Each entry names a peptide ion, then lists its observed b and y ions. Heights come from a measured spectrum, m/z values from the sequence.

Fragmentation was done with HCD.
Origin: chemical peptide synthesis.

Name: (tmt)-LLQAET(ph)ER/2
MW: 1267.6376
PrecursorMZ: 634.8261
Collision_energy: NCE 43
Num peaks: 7
175.119 100 y1
304.162 35 y2
343.254 74 b1
456.338 53 b2
584.397 68 b3
655.434 32 b4
784.477 15 b5

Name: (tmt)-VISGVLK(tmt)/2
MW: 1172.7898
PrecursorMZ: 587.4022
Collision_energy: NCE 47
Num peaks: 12
329.239 100 b1
376.276 56 y1
442.323 33 b2
489.360 36 y2
529.355 20 b3
586.376 37 b4
588.428 7 y3
645.450 16 y4
685.445 22 b5
732.482 24 y5
798.529 5 b6
845.566 17 y6

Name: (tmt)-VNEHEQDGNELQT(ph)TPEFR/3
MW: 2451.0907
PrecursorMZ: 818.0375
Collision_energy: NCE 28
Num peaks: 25
175.119 11 y1
322.187 29 y2
329.239 6 b1
355.195 24 b4++
419.716 45 b5++
443.282 6 b2
451.230 3 y3
483.746 38 b6++
541.259 55 b7++
548.283 57 y4
569.770 20 b8++
572.324 31 b3
626.791 43 b9++
649.330 28 y5
691.313 100 b10++
709.383 27 b4
747.855 43 b11++
811.884 16 b12++
838.426 19 b5
966.484 4 b6
1071.487 7 y8
1081.511 7 b7
1252.576 3 b9
1371.594 5 y11
1381.618 3 b10